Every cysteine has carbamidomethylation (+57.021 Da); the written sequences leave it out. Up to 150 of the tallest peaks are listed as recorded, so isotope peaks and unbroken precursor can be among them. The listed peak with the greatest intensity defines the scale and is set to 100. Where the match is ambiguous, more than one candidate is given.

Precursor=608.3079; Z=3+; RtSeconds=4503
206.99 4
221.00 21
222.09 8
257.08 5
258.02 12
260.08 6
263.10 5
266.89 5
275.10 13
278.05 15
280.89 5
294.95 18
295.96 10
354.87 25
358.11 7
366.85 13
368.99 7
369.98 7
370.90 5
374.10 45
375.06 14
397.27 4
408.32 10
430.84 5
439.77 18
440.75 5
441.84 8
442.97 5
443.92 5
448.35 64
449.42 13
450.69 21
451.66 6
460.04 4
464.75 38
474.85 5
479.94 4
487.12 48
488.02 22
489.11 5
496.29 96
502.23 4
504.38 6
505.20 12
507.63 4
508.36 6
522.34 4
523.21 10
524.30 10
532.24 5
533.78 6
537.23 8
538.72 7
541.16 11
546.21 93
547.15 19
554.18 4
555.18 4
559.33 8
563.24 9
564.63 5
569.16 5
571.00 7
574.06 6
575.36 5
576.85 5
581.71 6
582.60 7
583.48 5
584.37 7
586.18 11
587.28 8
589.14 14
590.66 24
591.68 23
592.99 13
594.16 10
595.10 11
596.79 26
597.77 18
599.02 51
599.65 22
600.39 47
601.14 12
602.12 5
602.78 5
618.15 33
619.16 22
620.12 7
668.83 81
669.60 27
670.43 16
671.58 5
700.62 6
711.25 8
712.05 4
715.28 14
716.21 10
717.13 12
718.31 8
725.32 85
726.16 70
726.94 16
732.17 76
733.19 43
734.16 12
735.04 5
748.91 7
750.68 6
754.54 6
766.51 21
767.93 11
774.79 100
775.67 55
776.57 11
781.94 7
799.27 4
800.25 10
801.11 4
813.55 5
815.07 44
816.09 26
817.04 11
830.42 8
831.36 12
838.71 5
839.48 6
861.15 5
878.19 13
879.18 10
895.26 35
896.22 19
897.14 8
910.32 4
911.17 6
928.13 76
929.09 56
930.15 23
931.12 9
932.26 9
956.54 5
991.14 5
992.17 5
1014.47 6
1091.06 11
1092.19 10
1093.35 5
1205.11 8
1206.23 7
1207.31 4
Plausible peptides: {"TPLMQEDIYNMLVQK": 0.99}
Modifications: none | Precursor mass error: +0.8 ppm | Cleavages seen: 7 of 14
Fragment ions: 774.79 -> b13 2+; 546.21 -> b9 2+; 725.32 -> b12 2+; 668.83 -> b11 2+; 732.17 -> y6; 928.13 -> b8; 448.35 -> y7 2+; 929.09 -> b8 13C; 487.12 -> y4; 374.10 -> y3; 815.07 -> b7; 733.19 -> y6 13C; 464.75 -> b8 2+; 895.26 -> y7; 618.15 -> y5; 816.09 -> b7 13C; 896.22 -> y7 13C; 375.06 -> y3 13C; 275.10 -> y2; 601.14 -> y5-NH3; 408.32 -> b7 2+; 602.12 -> y5-NH3 13C

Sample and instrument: Digest: trypsin. Ion dissociation was performed by CID. Fragments were measured at unit resolution, so match them within 0.5 m/z.